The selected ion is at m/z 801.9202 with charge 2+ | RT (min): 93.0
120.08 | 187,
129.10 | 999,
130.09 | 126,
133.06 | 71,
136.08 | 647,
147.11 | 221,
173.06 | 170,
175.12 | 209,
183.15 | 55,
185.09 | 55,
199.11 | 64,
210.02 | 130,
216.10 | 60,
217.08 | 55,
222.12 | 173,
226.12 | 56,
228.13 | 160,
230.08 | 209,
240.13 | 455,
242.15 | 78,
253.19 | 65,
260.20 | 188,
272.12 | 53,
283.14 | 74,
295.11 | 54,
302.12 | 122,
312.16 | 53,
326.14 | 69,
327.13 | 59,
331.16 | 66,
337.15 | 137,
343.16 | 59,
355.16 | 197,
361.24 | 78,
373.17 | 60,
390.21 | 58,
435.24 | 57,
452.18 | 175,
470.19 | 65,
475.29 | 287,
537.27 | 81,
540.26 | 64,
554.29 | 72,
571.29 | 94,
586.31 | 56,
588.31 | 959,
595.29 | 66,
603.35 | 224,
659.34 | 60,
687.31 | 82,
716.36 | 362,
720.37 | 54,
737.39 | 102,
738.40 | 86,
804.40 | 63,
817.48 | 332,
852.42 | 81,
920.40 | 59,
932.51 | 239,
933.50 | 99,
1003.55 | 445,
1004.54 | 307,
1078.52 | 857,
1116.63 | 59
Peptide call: EKDNLADTIQNTLK
ID confidence: firm, 99%
Modifications: none | Formula: C67H115N19O26 | Precursor error: -0.1 ppm | Cleavages seen: 11 of 13 | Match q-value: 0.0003 | Taxon: Ixodes scapularis | Measured neutral mass: 1601.826 Da | Order not shown by the fragments: K2-D3, T8-I9
Interpreted peaks:
- y(1), 147.11
- y(2), 260.20
- y(3), 361.24
- y(4), 475.29
- y(5), 603.35
- y(7), 817.48
- y(8), 932.51
- y(9), 1003.55
- y(10), 1116.63
- y(13)(2+), 737.39
- b(3), 373.17
- y(1)-18, 129.10
- y(1)-17, 130.09
- y(5)-17, 586.31
- b(2)-18, 240.13
- b(3)-18, 355.16
- b(4)-17, 470.19
- internal DNL, 343.16

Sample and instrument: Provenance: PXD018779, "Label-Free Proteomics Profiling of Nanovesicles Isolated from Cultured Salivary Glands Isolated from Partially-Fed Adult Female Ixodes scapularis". Sample source (organism): Ixodes scapularis. Sample conditions: material: salivary gland extracellular vesicles; time: partially fed adult female, 24 hours ex vivo culture; medium: L15C300 vesicle-free medium; extract: sucrose gradient vesicle fraction. The digestion used trypsin. Acquisition instrument: Q Exactive HF.